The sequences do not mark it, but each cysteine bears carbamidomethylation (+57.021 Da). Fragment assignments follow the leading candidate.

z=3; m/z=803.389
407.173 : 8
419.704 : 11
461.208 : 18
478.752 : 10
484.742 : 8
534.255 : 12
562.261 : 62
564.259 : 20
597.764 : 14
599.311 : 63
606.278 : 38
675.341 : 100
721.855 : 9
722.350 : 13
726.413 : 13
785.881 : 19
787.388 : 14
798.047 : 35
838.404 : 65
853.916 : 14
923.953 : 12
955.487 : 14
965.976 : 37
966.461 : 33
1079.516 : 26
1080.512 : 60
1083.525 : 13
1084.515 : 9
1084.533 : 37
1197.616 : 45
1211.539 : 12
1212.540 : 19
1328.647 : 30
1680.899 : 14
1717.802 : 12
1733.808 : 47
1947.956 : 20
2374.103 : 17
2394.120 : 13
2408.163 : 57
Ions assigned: 461.208 y4 | 562.261 y5 | 675.341 y6 | 838.404 y7 | 419.704 y7^2+ | 966.461 y8 | 1080.512 y9 | 1211.539 y10 | 606.278 y10^2+ | 726.413 b6 | 955.487 b8 | 1084.533 b9 | 1197.616 b10 | 599.311 b10^2+ | 1328.647 b11 | 721.855 b12^2+ | 785.881 b13^2+ | 1733.808 b14 | 923.953 b15^2+ | 1947.956 b16 | 597.764 y10-17^2+ | 534.255 b9-17^2+ | 965.976 b16-17^2+ | 2408.163 prec | 1212.540 y10 M+1
Candidate: IVLRDENDELMNQYLTNN(deam)GR (confidence 80%); else IVLRDENDELMNQYLTN(deam)NGR (confidence 10%)
Too few site-determining ions to place the modification firmly.
Protein match: Thiol-disulfide isomerase or thioredoxin (SAMN05444388_11195, A0A1M5TEG4)
Protein positions: 110-129
Neutral mass: 2407.145 Da

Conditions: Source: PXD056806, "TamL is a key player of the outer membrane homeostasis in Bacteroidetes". Taxonomy: Flavobacterium johnsoniae. The protein sample was treated with trypsin for digestion. Data were collected on timsTOF Pro.